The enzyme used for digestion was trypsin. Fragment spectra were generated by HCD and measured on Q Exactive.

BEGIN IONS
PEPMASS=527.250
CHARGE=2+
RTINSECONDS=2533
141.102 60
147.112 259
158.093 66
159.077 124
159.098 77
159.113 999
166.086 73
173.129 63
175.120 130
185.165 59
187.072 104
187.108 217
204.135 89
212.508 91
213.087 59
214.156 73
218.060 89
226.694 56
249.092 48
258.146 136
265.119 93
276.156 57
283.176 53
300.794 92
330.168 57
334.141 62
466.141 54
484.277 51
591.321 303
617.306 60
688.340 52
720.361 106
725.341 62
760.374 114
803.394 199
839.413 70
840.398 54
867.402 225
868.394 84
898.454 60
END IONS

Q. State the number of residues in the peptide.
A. Peptide length = 9 residues.

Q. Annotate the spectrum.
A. y1 = 147.11, a2 = 159.11, b2 = 187.11, b3 = 334.14, y5 = 591.32, y6 = 720.36, y7-CH4SO = 803.39, y7 = 867.40

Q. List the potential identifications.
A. SVM(+15.99)EPM(+15.99)SLK
Estimated probability: 0.95

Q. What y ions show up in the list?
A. y1, y5, y6 and y7.